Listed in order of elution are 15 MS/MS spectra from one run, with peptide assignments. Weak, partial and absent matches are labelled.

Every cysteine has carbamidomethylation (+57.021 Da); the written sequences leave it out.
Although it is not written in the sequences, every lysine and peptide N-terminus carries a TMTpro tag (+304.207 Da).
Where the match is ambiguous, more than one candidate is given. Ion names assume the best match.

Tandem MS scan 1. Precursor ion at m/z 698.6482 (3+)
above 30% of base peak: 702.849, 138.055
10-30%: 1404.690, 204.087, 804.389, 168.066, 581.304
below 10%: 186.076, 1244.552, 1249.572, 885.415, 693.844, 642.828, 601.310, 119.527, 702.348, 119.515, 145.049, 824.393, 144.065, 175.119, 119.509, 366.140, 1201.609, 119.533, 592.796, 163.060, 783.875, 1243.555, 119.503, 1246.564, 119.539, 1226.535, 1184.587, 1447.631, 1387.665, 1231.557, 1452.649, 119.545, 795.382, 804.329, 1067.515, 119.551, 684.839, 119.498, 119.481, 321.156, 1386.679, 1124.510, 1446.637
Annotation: 175.119 y1; 581.304 y5; 321.156 y2-NH3; 138.055 HexNAc fragment oxonium; 144.065 HexNAc fragment oxonium; 168.066 HexNAc-2H2O oxonium; 186.076 HexNAc-H2O oxonium; 204.087 HexNAc oxonium; 366.140 HexHexNAc oxonium; 601.310 Y0²⁺; 702.849 Y1²⁺; 804.389 Y2²⁺; 885.415 Y3²⁺; 1201.609 Y0; 1404.690 Y1
Call: SN[Glycan:HexNAc2Hex3]DSGVYR
Certainty: 90%
Other candidates: none close
Modified residues: an N-glycan of composition HexNAc2Hex3 on N2
Matched intensity: 74%
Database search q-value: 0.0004
Protein's organism: Homo sapiens

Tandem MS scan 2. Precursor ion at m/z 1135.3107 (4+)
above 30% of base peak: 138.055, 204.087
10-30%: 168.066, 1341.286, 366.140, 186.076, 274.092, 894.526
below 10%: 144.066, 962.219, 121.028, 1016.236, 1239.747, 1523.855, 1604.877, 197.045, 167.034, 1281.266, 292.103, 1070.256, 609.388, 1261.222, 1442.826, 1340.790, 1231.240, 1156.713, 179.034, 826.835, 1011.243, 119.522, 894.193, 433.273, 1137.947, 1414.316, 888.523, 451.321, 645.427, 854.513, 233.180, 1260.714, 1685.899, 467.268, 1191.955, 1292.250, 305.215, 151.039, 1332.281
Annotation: none made
Call: not identified

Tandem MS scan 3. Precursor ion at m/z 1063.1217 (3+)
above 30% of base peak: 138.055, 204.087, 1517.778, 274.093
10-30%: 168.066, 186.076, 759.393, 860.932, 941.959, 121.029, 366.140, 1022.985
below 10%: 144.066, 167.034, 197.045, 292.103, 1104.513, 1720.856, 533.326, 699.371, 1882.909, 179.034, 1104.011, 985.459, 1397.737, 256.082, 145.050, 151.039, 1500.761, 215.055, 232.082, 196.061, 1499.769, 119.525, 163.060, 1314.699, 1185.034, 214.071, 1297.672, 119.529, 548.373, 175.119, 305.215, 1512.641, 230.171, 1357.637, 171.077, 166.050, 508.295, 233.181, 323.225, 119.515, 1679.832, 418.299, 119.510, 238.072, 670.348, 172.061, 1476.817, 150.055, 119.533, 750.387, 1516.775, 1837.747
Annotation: 175.119 y1; 418.299 b1; 533.326 b2; 138.055 HexNAc fragment oxonium; 144.066 HexNAc fragment oxonium; 168.066 HexNAc-2H2O oxonium; 186.076 HexNAc-H2O oxonium; 204.087 HexNAc oxonium; 274.093 NeuAc-H2O oxonium; 292.103 NeuAc oxonium; 366.140 HexHexNAc oxonium; 759.393 Y1²⁺; 860.932 Y2²⁺; 941.959 Y3²⁺; 1022.985 Y4²⁺; 1104.011 Y5²⁺; 1314.699 Y0; 1517.778 Y1; 1720.856 Y2; 1882.909 Y3; 305.215 tag ion; 1104.513 Y5²⁺ M+1
Call: LDGSTN[Glycan:HexNAc3Hex6NeuAc1]FTR
Certainty: 90%
Other candidates: none close
Modified residues: an N-glycan of composition HexNAc3Hex6NeuAc1 on N6
Matched intensity: 78%
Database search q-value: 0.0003
Protein's organism: Homo sapiens

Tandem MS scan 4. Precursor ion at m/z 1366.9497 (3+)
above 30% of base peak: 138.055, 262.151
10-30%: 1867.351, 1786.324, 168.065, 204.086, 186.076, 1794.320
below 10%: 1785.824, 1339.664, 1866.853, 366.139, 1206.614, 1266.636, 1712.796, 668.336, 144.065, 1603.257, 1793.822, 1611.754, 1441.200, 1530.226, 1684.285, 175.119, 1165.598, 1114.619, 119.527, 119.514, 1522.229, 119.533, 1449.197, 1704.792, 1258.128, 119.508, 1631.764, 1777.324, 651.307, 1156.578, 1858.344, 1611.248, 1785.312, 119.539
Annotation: 175.119 y1; 262.151 y2; 668.336 y6; 1114.619 b6; 651.307 y6-NH3; 1793.822 y15-NH3; 138.055 HexNAc fragment oxonium; 144.065 HexNAc fragment oxonium; 168.065 HexNAc-2H2O oxonium; 186.076 HexNAc-H2O oxonium; 204.086 HexNAc oxonium; 366.139 HexHexNAc oxonium; 1266.636 Y1²⁺; 1339.664 Y1+Fuc²⁺; 1441.200 Y2+Fuc²⁺; 1449.197 Y3²⁺; 1530.226 Y4²⁺; 1611.248 Y5²⁺; 1611.754 Y5²⁺ M+1
Call: TLYRFEN[Glycan:HexNAc4Hex5Fuc1]QTGFPPPDSR at M+1
Certainty: 90%
Other candidates: none close
Modified residues: an N-glycan of composition HexNAc4Hex5Fuc1 on N7
Matched intensity: 67%
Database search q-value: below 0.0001
Protein's organism: Homo sapiens

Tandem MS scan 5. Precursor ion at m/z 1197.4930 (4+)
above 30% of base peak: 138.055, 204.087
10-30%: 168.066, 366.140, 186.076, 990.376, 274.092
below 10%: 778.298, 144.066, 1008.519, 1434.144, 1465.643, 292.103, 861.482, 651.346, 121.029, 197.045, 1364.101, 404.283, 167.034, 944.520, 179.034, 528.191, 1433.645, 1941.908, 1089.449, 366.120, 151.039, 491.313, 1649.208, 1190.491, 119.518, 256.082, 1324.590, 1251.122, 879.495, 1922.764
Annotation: 778.298 y6; 990.376 y8; 1089.449 y9; 1190.491 y10; 404.283 b1; 491.313 b2; 651.346 b3; 861.482 b5; 1008.519 b6; 944.520 b6-CH4SO; 138.055 HexNAc fragment oxonium; 144.066 HexNAc fragment oxonium; 168.066 HexNAc-2H2O oxonium; 186.076 HexNAc-H2O oxonium; 204.087 HexNAc oxonium; 274.092 NeuAc-H2O oxonium; 292.103 NeuAc oxonium; 366.140 HexHexNAc oxonium; 528.191 Hex2HexNAc oxonium; 1364.101 Y0²⁺; 1465.643 Y1²⁺
Call: VSCPIM[Oxidation]PCSNATVPDGECCPR with an N-glycan of about 2060 Da, composition not settled
Certainty: 90%
Other candidates: none close

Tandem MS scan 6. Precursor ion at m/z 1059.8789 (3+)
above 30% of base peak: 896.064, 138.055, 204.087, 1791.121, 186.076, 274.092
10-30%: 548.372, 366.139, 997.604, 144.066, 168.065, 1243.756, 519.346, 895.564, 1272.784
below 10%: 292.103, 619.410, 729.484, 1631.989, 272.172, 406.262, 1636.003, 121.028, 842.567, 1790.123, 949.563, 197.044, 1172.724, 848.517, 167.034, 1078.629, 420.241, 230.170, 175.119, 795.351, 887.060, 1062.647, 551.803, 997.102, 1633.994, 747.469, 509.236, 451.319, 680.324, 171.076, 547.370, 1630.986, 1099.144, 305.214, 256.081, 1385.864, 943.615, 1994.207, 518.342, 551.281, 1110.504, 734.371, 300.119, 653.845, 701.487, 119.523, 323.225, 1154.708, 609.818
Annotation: 451.319 y1; 548.372 y2; 619.410 y3; 747.469 y4; 848.517 y5; 949.563 y6; 1062.647 y7; 1272.784 y9; 1385.864 y10; 406.262 b1; 519.346 b2; 729.484 b4; 842.567 b5; 943.615 b6; 1172.724 b8; 1243.756 b9; 1154.708 b8-H2O; 701.487 a4; 138.055 HexNAc fragment oxonium; 144.066 HexNAc fragment oxonium; 168.065 HexNAc-2H2O oxonium; 186.076 HexNAc-H2O oxonium; 204.087 HexNAc oxonium; 274.092 NeuAc-H2O oxonium; 292.103 NeuAc oxonium; 366.139 HexHexNAc oxonium; 896.064 Y0²⁺; 997.604 Y1²⁺; 1791.121 Y0; 1994.207 Y1; 305.214 tag ion
Call: TLPILTTQAPK + O-linked sugar of composition HexNAc3Hex3NeuAc1 (+1386.492 Da) (site open)
Certainty: 90%
Other candidates: none close

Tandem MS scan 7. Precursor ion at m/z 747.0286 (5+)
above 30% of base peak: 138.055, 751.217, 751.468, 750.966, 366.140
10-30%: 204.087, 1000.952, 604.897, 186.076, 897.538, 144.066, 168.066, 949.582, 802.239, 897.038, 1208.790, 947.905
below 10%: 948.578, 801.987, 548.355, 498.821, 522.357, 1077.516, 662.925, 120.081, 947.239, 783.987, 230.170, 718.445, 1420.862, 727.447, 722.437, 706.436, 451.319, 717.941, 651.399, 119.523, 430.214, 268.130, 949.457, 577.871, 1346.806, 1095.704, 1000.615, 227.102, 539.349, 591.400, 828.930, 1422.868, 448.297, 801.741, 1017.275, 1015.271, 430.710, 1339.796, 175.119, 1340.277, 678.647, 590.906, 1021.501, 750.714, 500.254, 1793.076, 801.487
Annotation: 451.319 y1; 522.357 y2; 651.399 y3; 722.437 y4; 577.871 y5²⁺; 662.925 y7²⁺; 727.447 y8²⁺; 783.987 y9²⁺; 1793.076 y11; 897.038 y11²⁺; 448.297 b3²⁺; 498.821 b4²⁺; 1095.704 b5; 548.355 b5²⁺; 1208.790 b6; 604.897 b6²⁺; 717.941 b8²⁺; 718.445 y8-H2O²⁺; 539.349 b5-H2O²⁺; 138.055 HexNAc fragment oxonium; 144.066 HexNAc fragment oxonium; 168.066 HexNAc-2H2O oxonium; 186.076 HexNAc-H2O oxonium; 204.087 HexNAc oxonium; 366.140 HexHexNAc oxonium; 750.966 Y0⁴⁺; 801.741 Y1⁴⁺; 1000.952 Y0³⁺; 227.102 internal-PE; 751.217 Y0⁴⁺ M+1; 751.468 Y0⁴⁺ M+2; 801.987 Y1⁴⁺ M+1; 802.239 Y1⁴⁺ M+2; 897.538 y11²⁺ M+1
Call: KSATVIPEIEGIKAEAK with O-linked sugar of composition HexNAc2Hex2 (+730.264 Da) (unlocalised)
Certainty: 90%
Other candidates: none close

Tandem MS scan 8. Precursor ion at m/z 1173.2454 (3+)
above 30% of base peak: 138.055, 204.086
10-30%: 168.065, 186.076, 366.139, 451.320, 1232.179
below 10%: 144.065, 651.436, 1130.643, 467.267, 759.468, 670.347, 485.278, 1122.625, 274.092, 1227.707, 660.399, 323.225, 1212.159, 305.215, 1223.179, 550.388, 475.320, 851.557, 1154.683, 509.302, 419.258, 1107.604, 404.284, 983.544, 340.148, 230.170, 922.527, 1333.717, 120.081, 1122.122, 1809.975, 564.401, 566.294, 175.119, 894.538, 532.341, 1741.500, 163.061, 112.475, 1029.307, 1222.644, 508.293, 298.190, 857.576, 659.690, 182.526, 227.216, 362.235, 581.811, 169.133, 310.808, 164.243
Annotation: 451.320 y1; 550.388 y2; 651.436 y3; 851.557 y5; 419.258 b1; 532.341 b2; 660.399 b3; 759.468 b4; 922.527 b5; 1107.604 b7; 1809.975 b14; 894.538 a5; 138.055 HexNAc fragment oxonium; 144.065 HexNAc fragment oxonium; 168.065 HexNAc-2H2O oxonium; 186.076 HexNAc-H2O oxonium; 204.086 HexNAc oxonium; 366.139 HexHexNAc oxonium; 1130.643 Y0²⁺; 1232.179 Y1²⁺; 1333.717 Y2²⁺; 305.215 tag ion
Call: NLQVYN[Glycan:HexNAc3Hex4]ATSNSLTVK
Certainty: 90%
Other candidates: none close
Modified residues: an N-glycan of composition HexNAc3Hex4 on N6
Matched intensity: 75%
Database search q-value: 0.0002
Protein's organism: Homo sapiens

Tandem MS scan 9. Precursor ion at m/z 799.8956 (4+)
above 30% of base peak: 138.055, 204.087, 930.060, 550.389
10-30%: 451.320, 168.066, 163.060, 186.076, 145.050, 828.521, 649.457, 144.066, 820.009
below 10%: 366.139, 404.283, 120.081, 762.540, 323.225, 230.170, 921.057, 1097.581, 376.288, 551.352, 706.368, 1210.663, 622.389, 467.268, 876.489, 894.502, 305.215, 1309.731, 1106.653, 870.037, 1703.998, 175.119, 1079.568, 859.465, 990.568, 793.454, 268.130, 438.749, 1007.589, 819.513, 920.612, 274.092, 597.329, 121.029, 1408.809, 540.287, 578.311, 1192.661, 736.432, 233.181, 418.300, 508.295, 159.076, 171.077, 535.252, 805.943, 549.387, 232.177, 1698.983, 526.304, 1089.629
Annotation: 451.320 y1; 550.389 y2; 649.457 y3; 762.540 y4; 920.612 y6; 404.283 b1; 551.352 b2; 622.389 b3; 736.432 b4; 793.454 b5; 894.502 b6; 1007.589 b7; 1106.653 b8; 876.489 b6-H2O; 990.568 b7-NH3; 1089.629 b8-NH3; 376.288 a1; 138.055 HexNAc fragment oxonium; 144.066 HexNAc fragment oxonium; 168.066 HexNAc-2H2O oxonium; 186.076 HexNAc-H2O oxonium; 204.087 HexNAc oxonium; 366.139 HexHexNAc oxonium; 597.329 Y4⁴⁺; 828.521 Y0²⁺; 930.060 Y1²⁺; 159.076 internal-GT; 120.081 Imm-F; 305.215 tag ion
Call: VFAN[Glycan:HexNAc2Hex7]GTLVVK
Certainty: 90%
Other candidates: none close
Modified residues: an N-glycan of composition HexNAc2Hex7 on N4
Matched intensity: 77%
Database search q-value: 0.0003
Protein's organism: Homo sapiens

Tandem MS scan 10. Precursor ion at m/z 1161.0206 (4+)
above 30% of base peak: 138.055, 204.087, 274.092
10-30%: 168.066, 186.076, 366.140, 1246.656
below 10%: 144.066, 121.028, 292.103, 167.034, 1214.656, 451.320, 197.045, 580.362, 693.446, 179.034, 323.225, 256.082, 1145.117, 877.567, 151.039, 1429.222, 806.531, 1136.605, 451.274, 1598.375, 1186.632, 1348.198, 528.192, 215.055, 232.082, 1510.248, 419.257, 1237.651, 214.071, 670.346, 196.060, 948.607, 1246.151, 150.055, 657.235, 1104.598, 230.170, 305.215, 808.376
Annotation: 451.320 y1; 580.362 y2; 693.446 y3; 806.531 y4; 877.567 y5; 948.607 y6; 138.055 HexNAc fragment oxonium; 144.066 HexNAc fragment oxonium; 168.066 HexNAc-2H2O oxonium; 186.076 HexNAc-H2O oxonium; 204.087 HexNAc oxonium; 274.092 NeuAc-H2O oxonium; 292.103 NeuAc oxonium; 366.140 HexHexNAc oxonium; 528.192 Hex2HexNAc oxonium; 657.235 HexHexNAcNeuAc oxonium; 1145.117 Y0²⁺; 1246.656 Y1²⁺; 1348.198 Y2²⁺; 1429.222 Y3²⁺; 1510.248 Y4²⁺; 305.215 tag ion
Call: ETNTTSQM[Oxidation]QAALLEK carrying about 2352 Da of N-glycan of unsettled composition
Certainty: 90%
Other candidates: none close

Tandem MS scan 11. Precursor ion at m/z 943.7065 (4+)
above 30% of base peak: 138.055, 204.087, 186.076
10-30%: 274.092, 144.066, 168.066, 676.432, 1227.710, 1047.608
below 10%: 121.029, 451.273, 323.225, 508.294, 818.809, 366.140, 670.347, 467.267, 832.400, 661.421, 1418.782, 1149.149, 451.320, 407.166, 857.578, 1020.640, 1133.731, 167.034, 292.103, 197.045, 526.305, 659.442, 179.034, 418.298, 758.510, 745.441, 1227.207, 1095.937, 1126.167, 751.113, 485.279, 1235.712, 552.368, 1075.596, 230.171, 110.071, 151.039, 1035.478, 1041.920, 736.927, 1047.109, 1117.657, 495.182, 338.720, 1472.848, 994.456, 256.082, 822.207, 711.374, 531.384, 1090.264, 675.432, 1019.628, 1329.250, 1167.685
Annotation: none made
Call: unknown

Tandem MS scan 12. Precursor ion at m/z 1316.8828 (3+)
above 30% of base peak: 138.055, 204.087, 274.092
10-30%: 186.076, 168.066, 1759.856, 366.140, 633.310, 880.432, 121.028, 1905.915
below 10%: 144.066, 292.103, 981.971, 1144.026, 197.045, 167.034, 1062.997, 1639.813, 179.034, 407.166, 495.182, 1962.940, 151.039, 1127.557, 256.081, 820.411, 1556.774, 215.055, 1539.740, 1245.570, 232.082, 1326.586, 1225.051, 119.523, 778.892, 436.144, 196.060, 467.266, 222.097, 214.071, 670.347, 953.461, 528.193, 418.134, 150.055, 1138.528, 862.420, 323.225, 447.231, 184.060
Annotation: 447.231 y4; 633.310 y5; 1138.528 y10; 138.055 HexNAc fragment oxonium; 144.066 HexNAc fragment oxonium; 168.066 HexNAc-2H2O oxonium; 186.076 HexNAc-H2O oxonium; 204.087 HexNAc oxonium; 274.092 NeuAc-H2O oxonium; 292.103 NeuAc oxonium; 366.140 HexHexNAc oxonium; 528.193 Hex2HexNAc oxonium; 778.892 Y0²⁺; 880.432 Y1²⁺; 953.461 Y1+Fuc²⁺; 981.971 Y2²⁺; 1062.997 Y3²⁺; 1144.026 Y4²⁺; 1225.051 Y5²⁺; 1556.774 Y0; 1759.856 Y1; 1905.915 Y1+Fuc; 1962.940 Y2
Call: N[Glycan:HexNAc5Hex4Fuc1NeuAc2]FTAADWGQSR
Certainty: 90%
Other candidates: none close
Modified residues: an N-glycan of composition HexNAc5Hex4Fuc1NeuAc2 on N1
Matched intensity: 83%
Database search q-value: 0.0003
Protein's organism: Homo sapiens

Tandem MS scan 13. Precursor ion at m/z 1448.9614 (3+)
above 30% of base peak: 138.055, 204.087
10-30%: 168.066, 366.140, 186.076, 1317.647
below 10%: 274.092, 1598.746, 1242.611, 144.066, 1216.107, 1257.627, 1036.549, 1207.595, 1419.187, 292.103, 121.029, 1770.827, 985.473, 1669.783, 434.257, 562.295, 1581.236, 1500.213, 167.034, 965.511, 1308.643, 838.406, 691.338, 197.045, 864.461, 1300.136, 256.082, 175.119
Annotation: 175.119 y1; 562.295 y5; 691.338 y6; 838.406 y7; 985.473 y8; 1242.611 y11; 1598.746 y15; 1669.783 y16; 1770.827 y17; 434.257 b1; 138.055 HexNAc fragment oxonium; 144.066 HexNAc fragment oxonium; 168.066 HexNAc-2H2O oxonium; 186.076 HexNAc-H2O oxonium; 204.087 HexNAc oxonium; 274.092 NeuAc-H2O oxonium; 292.103 NeuAc oxonium; 366.140 HexHexNAc oxonium; 1216.107 Y0²⁺; 1317.647 Y1²⁺; 1419.187 Y2²⁺; 1500.213 Y3²⁺; 1581.236 Y4²⁺
Call: EN[Glycan:HexNAc4Hex5NeuAc1]LTAPGSDSAVFFEQGTTR
Certainty: 90%
Other candidates: none close
Modified residues: an N-glycan of composition HexNAc4Hex5NeuAc1 on N2
Matched intensity: 93%
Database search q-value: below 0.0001
Protein's organism: Homo sapiens

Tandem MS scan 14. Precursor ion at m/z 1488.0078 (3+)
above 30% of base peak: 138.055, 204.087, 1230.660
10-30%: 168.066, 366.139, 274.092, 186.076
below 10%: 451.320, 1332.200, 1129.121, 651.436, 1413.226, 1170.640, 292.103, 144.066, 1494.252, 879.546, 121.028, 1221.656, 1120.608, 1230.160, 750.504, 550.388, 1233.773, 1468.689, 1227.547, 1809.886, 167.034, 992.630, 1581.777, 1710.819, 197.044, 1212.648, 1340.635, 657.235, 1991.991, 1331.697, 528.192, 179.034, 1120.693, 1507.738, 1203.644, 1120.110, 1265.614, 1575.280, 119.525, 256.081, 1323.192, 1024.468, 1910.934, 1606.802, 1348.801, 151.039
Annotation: 451.320 y1; 550.388 y2; 651.436 y3; 750.504 y4; 879.546 y5; 992.630 y6; 1120.693 y7; 1233.773 y8; 1348.801 y9; 1024.468 b6; 1265.614 b8; 1507.738 b10; 1606.802 b11; 138.055 HexNAc fragment oxonium; 144.066 HexNAc fragment oxonium; 168.066 HexNAc-2H2O oxonium; 186.076 HexNAc-H2O oxonium; 204.087 HexNAc oxonium; 274.092 NeuAc-H2O oxonium; 292.103 NeuAc oxonium; 366.139 HexHexNAc oxonium; 528.192 Hex2HexNAc oxonium; 657.235 HexHexNAcNeuAc oxonium; 1129.121 Y0²⁺; 1230.660 Y1²⁺; 1332.200 Y2²⁺; 1413.226 Y3²⁺; 1494.252 Y4²⁺; 1575.280 Y5²⁺
Call: N[Glycan:HexNAc4Hex5NeuAc2]TTCQDLQIEVTVK
Certainty: 90%
Other candidates: none close
Modified residues: an N-glycan of composition HexNAc4Hex5NeuAc2 on N1
Matched intensity: 86%
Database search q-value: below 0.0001

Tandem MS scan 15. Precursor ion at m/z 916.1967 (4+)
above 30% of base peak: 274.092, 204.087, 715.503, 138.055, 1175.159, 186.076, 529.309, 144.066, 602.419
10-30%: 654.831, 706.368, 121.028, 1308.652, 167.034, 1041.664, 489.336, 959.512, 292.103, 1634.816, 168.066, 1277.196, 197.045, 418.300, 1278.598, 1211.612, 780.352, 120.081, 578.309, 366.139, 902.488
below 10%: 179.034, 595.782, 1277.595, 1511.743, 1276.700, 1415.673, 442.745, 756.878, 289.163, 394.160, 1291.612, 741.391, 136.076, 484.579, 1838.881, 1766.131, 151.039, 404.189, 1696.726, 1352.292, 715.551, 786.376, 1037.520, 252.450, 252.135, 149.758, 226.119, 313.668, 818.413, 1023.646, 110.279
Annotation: 529.309 y5; 741.391 y7; 1211.612 y12; 1308.652 y13; 654.831 y13²⁺; 1634.816 y17; 418.300 b1; 489.336 b2; 602.419 b3; 715.503 b4; 1041.664 b8; 313.668 y6-H2O²⁺; 1023.646 b8-H2O; 138.055 HexNAc fragment oxonium; 144.066 HexNAc fragment oxonium; 168.066 HexNAc-2H2O oxonium; 186.076 HexNAc-H2O oxonium; 204.087 HexNAc oxonium; 274.092 NeuAc-H2O oxonium; 292.103 NeuAc oxonium; 366.139 HexHexNAc oxonium; 1175.159 Y0²⁺; 1276.700 Y1²⁺; 1277.196 Y1²⁺ M+1
Call: LAILPASAPPATSNPDPAVSR with O-linked sugar of composition HexNAc2Hex2NeuAc2 (+1312.455 Da); the site is not settled
Certainty: 90%
Other candidates: none close

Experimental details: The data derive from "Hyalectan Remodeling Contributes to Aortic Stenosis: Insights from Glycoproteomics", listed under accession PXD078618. The sample was sourced from Homo sapiens. The sample: material: aortic valve leaflet; extract: guanidine HCl extract, glycopeptide enriched (HILIC-Z); multiplexed groups: control valve, noncalcified and calcified regions of diseased valve, pooled reference. Peptides were produced with trypsin as the protease. The peptide ions were fragmented by HCD; the mass spectrometer was Orbitrap Ascend.